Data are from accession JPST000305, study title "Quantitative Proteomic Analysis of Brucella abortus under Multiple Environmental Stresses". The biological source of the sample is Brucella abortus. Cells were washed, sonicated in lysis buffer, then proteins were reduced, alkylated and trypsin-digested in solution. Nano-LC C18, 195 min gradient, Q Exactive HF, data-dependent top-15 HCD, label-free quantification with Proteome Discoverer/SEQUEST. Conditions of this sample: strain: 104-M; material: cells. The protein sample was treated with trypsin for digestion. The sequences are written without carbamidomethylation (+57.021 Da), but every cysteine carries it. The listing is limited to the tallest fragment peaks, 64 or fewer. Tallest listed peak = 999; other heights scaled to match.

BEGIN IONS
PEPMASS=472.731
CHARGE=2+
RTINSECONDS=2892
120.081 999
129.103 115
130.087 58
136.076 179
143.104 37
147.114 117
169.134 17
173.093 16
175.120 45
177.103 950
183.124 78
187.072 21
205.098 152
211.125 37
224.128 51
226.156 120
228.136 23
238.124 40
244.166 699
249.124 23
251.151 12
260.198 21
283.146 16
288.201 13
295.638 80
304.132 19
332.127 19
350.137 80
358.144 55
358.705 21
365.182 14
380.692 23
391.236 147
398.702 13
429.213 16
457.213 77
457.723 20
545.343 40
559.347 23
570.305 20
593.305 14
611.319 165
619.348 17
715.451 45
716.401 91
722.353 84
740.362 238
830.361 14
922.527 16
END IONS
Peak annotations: 120.081 imm(F) | 129.103 y1-H2O | 130.087 y1-NH3 | 136.076 imm(Y) | 147.114 y1 | 177.103 a2 | 187.072 internal-EG | 205.098 b2 | 226.156 y2-H2O | 244.166 y2 | 332.127 internal-EGY-H2O | 350.137 internal-EGY | 391.236 y3 | 611.319 y5 | 722.353 y6-H2O | 740.362 y6
Best hit: GFEGYFPK
Probability correct: 99%
Mods: none
Formula: C47H61N9O12
Monoisotopic mass: 943.4440 Da
Explained intensity: 80%
Backbone bonds with an ion: 5 of 7
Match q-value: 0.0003
Protein: Arginase (arcB, P0A2Y1)
Position in protein: 152-159
Organism: Brucella abortus
Order not shown by the fragments: G1-F2, G4-Y5